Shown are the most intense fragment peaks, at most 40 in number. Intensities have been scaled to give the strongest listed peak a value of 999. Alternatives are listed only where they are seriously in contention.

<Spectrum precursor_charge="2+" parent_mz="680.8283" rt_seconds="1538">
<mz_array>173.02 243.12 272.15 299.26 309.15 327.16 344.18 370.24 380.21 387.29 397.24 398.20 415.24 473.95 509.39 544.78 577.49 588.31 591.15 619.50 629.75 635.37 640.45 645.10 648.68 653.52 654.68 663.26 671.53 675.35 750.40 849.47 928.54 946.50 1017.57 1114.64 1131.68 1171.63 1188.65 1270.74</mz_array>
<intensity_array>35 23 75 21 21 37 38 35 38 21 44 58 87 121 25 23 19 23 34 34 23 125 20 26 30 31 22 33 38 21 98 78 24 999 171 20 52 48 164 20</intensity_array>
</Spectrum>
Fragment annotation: 272.15 -> y2+ +PR | 635.37 -> y5+ +YAE | 750.40 -> y6+ +D | 849.47 -> y7+ +V | 946.50 -> y8+ +P | 473.95 -> y8++ | 1017.57 -> y9+ +A | 509.39 -> y9++ | 1131.68 -> y10+ +N | 1188.65 -> y11+ +G | 173.02 -> b2+ +TA | 344.18 -> b4+ +GN | 415.24 -> b5+ +A | 928.54 -> y8-H2O+ | 1114.64 -> y10-NH3+ | 1171.63 -> y11-NH3+ | 327.16 -> b4-NH3+ | 397.24 -> b5-H2O+ | 398.20 -> b5-NH3+ | 387.29 -> a5+
Proposed peptide: TAGNAPVDYAEPR - firm
Chemical formula: C58H89N17O21
Calculated monoisotopic mass: 1359.6419 Da
Precursor mass error: +0.1 ppm
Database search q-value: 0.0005
Observed mass: 1359.642 Da
Order not fixed by the main ion series: T1-A2, Y9-E11, P12-R13

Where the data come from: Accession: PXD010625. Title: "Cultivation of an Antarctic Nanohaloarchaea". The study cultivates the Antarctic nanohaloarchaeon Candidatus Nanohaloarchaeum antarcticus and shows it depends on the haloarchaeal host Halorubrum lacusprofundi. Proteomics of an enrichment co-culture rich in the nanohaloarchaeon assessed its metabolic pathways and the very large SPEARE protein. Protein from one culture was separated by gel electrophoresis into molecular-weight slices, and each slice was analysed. Sample details: run type: fraction series; organism: Candidatus Nanohaloarchaeum antarcticus with Halorubrum lacusprofundi (enrichment co-culture); material: cells (whole cell protein extract); extract: SDS-PAGE gel slice, in-gel trypsin digest; fraction: gel slice 175-315 kDa. The digestion used trypsin. The spectra were recorded on Orbitrap Fusion Lumos. Fragment m/z values are accurate only to about 0.5.